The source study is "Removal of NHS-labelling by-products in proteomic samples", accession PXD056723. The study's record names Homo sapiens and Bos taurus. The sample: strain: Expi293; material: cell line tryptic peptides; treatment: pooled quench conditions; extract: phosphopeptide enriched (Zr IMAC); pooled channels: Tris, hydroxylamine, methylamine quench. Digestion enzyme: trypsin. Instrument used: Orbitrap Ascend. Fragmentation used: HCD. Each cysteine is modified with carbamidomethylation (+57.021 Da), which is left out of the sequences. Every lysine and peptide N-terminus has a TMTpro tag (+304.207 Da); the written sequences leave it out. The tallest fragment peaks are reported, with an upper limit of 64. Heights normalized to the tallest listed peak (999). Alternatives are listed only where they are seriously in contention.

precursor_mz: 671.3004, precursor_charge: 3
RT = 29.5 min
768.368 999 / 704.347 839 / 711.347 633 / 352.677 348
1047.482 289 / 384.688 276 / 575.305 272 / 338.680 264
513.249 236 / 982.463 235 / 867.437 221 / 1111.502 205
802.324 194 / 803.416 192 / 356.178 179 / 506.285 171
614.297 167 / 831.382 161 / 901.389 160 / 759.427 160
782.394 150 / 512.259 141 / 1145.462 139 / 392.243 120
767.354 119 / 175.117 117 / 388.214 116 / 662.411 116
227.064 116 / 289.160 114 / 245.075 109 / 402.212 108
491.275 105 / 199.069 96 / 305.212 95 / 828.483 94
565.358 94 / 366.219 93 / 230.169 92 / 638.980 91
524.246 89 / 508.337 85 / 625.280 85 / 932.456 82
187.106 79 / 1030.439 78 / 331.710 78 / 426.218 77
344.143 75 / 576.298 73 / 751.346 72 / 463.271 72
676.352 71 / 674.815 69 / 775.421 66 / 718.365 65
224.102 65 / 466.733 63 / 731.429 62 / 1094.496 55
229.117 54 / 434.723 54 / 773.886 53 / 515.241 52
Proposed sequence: SNS[+79.9663]EVEDVGPTSHNR
Chance of being right: 98%
Runners-up: none close
Chemical formula: C72[13C]7H128N23[15N]2O34P
Monoisotopic mass: 2010.8969 Da
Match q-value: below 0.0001
Taxon: Homo sapiens
Neutral mass: 2010.879 Da
Order not shown by the fragments: S3-E4
Ion assignments:
m/z 175.117: y1
m/z 227.064: int(ED-H2O)
m/z 229.117: int(EV)
m/z 245.075: int(ED)
m/z 289.160: y2
m/z 305.212: intact tag
m/z 344.143: int(VED)
m/z 356.178: y6 2+
m/z 384.688: y7 2+
m/z 392.243: b1
m/z 426.218: y3
m/z 506.285: b2
m/z 513.249: y4
m/z 575.305: b3-H3PO4
m/z 614.297: y5
m/z 704.347: b4-H3PO4
m/z 711.347: y6
m/z 751.346: y7-NH3
m/z 768.368: y7
m/z 802.324: b4
m/z 803.416: b5-H3PO4
m/z 867.437: y8
m/z 901.389: b5
m/z 932.456: b6-H3PO4
m/z 982.463: y9
m/z 1030.439: b6
m/z 1047.482: b7-H3PO4
m/z 1111.502: y10
m/z 1145.462: b7